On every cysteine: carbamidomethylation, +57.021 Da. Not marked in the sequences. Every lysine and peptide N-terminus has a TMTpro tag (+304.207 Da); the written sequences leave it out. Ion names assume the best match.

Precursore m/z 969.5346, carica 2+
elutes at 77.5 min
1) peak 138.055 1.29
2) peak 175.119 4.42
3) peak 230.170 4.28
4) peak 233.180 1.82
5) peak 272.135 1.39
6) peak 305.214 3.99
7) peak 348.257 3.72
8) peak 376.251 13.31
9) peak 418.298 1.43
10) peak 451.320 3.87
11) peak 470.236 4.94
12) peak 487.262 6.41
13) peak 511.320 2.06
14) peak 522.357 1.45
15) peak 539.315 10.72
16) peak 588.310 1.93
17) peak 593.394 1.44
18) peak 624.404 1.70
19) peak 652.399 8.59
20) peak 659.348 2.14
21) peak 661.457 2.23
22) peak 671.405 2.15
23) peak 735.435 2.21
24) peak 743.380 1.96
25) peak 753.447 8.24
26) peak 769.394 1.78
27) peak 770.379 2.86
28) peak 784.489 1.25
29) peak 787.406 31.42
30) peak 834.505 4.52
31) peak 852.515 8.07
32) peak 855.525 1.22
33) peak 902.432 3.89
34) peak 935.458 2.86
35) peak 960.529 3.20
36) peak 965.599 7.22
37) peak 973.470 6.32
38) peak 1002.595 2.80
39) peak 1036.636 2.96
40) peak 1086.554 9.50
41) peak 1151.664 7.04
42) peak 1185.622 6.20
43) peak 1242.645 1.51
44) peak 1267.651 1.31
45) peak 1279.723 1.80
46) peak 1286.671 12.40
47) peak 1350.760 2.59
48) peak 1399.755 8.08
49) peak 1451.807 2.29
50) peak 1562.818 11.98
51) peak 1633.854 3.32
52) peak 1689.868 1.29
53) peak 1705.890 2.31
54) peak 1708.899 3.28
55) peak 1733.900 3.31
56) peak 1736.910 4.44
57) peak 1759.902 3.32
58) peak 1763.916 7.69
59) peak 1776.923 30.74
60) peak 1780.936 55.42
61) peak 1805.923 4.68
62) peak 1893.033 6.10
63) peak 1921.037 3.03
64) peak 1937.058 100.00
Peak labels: y1 +R = 175.119; y4 +PTN = 487.262; y5 +T = 588.310; y6 +A = 659.348; y7 +Q = 787.406; y8 +D = 902.432; y9 +A = 973.470; y10 +L = 1086.554; y11 +V = 1185.622; y12 +T = 1286.671; y13 +L = 1399.755; y14 +Y = 1562.818; b1 +A = 376.251; b2 +Y = 539.315; b3 +L = 652.399; b4 +T = 753.447; b5 +V = 852.515; b6 +L = 965.599; b7 +A = 1036.636; b8 +D = 1151.664; b9 +Q = 1279.723; b10 +A = 1350.760; b11 +T = 1451.807; y2-NH3 = 272.135; y4-NH3 = 470.236; y7-H2O = 769.394; y7-NH3 = 770.379; b4-H2O = 735.435; b5-H2O = 834.505; a1 = 348.257; a2 = 511.320; a3 = 624.404; p-H2O(2+) = 960.529; whole tag = 305.214
Peptide candidates: {"AYLTVLADQATPTNR": "99%"}
PTMs: only the fixed ones; Formula: C79[13C]7H141N21[15N]2O27; Calculated monoisotopic mass: 1937.0543 Da; Precursor error: +0.2 ppm; Bonds covered: 12 of 14; From protein: Neurofascin (Nfasc, P97685); Residues: 605-619; Organism: Rattus norvegicus; Order not fixed by the main ion series: P12-N14

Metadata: The origin of the sample is Rattus norvegicus. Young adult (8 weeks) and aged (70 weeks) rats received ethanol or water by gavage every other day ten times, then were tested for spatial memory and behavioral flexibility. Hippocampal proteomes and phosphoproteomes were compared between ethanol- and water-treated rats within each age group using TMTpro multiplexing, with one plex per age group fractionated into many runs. Digest: trypsin. Acquisition was done on Q Exactive HF.